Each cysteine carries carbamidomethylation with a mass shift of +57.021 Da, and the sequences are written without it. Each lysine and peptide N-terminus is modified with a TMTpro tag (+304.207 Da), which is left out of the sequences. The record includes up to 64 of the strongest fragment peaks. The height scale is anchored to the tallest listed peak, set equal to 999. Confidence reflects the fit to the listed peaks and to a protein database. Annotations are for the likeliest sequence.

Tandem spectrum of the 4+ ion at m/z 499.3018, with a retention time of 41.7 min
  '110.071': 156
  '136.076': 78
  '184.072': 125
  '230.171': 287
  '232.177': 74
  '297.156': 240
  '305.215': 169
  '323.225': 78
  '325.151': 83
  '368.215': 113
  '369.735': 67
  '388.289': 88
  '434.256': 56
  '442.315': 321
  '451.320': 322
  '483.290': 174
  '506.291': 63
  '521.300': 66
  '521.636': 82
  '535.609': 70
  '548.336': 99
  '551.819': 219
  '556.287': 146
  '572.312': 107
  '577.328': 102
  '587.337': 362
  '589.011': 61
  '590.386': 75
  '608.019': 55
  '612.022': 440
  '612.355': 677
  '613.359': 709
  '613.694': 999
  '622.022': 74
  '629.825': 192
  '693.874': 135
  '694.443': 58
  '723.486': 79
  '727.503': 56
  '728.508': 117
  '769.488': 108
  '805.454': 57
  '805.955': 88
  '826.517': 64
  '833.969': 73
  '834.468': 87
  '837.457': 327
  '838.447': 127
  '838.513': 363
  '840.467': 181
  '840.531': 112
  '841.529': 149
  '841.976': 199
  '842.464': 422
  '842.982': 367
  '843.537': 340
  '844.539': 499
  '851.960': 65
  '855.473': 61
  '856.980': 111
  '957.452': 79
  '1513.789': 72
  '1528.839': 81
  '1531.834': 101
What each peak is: y1 = 451.320; y2 2+ = 442.315; b2 = 506.291; b3 = 577.328; tag ion = 305.215
Rank 1: SNAAAAALDKK with a sodium ion in place of a proton (+21.982 Da) (unlocalised)
Confidence in the match: long shot

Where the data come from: Organism(s): Mus musculus. Recorded for this sample: material: heart. Peptides were produced with trypsin as the protease. Instrument used: Orbitrap Fusion Lumos. Fragmentation used: HCD.